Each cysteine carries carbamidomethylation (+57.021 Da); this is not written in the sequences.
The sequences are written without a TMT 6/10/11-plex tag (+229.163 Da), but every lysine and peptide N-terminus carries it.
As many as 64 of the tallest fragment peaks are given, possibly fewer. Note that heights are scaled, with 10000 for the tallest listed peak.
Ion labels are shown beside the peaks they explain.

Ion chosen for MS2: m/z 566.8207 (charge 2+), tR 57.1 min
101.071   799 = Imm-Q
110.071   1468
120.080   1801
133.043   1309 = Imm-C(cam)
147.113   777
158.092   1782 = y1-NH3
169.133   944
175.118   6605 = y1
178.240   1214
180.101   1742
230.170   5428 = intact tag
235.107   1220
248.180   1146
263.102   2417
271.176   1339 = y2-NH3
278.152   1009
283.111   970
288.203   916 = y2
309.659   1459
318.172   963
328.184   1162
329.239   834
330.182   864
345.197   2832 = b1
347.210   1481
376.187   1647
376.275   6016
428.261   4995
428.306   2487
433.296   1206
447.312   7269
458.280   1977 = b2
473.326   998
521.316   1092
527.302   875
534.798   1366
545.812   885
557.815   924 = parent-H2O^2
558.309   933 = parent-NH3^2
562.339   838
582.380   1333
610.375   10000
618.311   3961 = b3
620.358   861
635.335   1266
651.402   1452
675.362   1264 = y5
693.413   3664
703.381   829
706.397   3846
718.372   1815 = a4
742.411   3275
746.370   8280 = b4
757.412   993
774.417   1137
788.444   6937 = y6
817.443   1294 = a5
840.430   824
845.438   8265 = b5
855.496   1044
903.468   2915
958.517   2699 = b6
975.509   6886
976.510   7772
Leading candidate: DLCQVLR (99%)
PTMs: only the fixed ones
Formula: C45[13C]4H86N13[15N]O14S
Monoisotopic mass: 1131.6273 Da
Error: -0.4 ppm
Intensity explained: 37%
Bonds covered: 6 of 6
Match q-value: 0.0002
Source protein: Ribonuclease inhibitor (RNH1, A0ABI7W5Q9)
Position in protein: 313-319
Taxon: Felis catus
Measured neutral mass: 1131.627 Da
Residues whose order the peaks leave open: none

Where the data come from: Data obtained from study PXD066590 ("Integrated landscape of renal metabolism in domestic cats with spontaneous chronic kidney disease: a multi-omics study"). Taxon: Felis catus. Recorded for this sample: material: kidney medulla. Proteins were subjected to digestion with trypsin. MS used: Orbitrap Fusion Lumos.